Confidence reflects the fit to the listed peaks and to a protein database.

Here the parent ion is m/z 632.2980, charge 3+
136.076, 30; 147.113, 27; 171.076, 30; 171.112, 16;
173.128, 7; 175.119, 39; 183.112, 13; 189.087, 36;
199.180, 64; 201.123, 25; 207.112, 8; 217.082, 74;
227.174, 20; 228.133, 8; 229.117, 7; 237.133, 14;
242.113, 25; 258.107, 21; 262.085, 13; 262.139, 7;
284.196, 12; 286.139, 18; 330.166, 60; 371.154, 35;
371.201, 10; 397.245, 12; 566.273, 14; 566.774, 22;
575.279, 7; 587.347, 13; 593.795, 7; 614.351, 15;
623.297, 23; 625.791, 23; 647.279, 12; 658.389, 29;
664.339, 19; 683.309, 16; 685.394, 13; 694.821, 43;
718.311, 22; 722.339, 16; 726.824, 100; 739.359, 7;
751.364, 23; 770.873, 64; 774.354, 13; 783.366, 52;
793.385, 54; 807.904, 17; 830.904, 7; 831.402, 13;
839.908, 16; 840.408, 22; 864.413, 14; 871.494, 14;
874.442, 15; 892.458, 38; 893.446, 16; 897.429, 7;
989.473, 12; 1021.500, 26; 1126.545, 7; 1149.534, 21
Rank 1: TDLISDNFDKVM[Oxidation]ESHK, probability 0.99
PTMs: oxidation on M12 | Chemical formula: C80H127N21O30S | Error: -3.0 ppm | Share of listed intensity explained: 47% | Cleavages seen: 12 of 15 | Protein match: Short-chain dehydrogenase (A0A7M7TBH7) | Protein positions: 76-91
Explained peaks: y(12)^2 726.824, b(2) 217.082, b(3) 330.166, y(13)^2 783.366, y(12)-64^2 694.821, a(2) 189.087, y(1) 147.113, y(4)-17^2 242.113, y(10)^2 625.791, y(13)-64^2 751.364, y(12)-17^2 718.311, y(14)^2 13C 840.408, b(10) 1149.534, y(14)-64^2 807.904, y(11)^2 683.309, y(14)^2 839.908, y(7) 874.442, b(10)-18^2 566.273, y(13)-18^2 774.354, y(14)-17^2 831.402, y(8) 989.473, y(5) 647.279, y(3) 371.201, y(14)-18^2 830.904, y(15)^2 897.429, y(10)-64^2 593.795, b(10)^2 575.279

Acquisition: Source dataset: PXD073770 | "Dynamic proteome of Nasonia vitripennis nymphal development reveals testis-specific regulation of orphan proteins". Material from Nasonia vitripennis was analysed. Tissues crushed in liquid nitrogen, lysed in PBS with 0.1% SDS and protease inhibitors; 15 µg short-run SDS-PAGE, single band in-gel reduced, alkylated, trypsin-digested; label-free nanoLC-MS/MS on Q Exactive HF. Proteins were cut into peptides with trypsin. The mass spectrometer used for acquisition was Q Exactive HF.